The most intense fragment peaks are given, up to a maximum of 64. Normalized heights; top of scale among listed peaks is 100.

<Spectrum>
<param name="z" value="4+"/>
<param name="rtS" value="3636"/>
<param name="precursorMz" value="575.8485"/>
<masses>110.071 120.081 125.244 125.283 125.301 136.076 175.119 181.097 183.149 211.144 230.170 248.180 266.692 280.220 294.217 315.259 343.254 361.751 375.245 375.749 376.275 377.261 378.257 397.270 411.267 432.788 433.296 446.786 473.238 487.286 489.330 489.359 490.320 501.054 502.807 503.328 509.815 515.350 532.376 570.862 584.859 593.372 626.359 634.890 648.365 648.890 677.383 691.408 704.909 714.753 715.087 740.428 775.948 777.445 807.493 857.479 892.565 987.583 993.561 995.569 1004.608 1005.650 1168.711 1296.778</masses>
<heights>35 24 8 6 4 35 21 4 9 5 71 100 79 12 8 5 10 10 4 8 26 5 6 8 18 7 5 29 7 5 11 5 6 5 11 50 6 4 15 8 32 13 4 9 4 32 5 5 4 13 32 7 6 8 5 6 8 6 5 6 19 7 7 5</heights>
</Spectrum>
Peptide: [TMT6plex]-K[TMT6plex]YAALYQPLFDK[TMT6plex]R
Match probability: 99%
Could also be: none in contention
Mods: a TMT 6/10/11-plex tag on the N-terminus, a TMT 6/10/11-plex tag on K1 and a TMT 6/10/11-plex tag on K12 | Formula: C101[13C]12H177N22[15N]3O25 | Calculated mass: 2299.3661 Da | Precursor mass error: -0.5 ppm | Matched intensity: 58% | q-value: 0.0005 | Protein's organism: Gadus morhua | Measured neutral mass: 2299.365 Da
Identified fragments: 175.12 y1 | 532.38 y2 | 266.69 y2(2+) | 1004.61 y6 | 502.81 y6(2+) | 648.37 y8(2+) | 704.91 y9(2+) | 740.43 y10(2+) | 775.95 y11(2+) | 857.48 y12(2+) | 294.22 b1(2+) | 375.75 b2(2+) | 411.27 b3(2+) | 892.57 b4 | 446.79 b4(2+) | 1005.65 b5 | 503.33 b5(2+) | 1168.71 b6 | 584.86 b6(2+) | 1296.78 b7 | 648.89 b7(2+) | 515.35 y2-17 | 777.45 y4-17 | 987.58 y6-17 | 183.15 int(PL-28) | 211.14 int(PL) | 473.24 int(PLFD) | 120.08 Imm-F | 136.08 Imm-Y | 230.17 tag ion

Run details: organism=Gadus morhua. Sample conditions: material: liver. Digested with trypsin. Fragmentation: HCD; instrument: Q Exactive.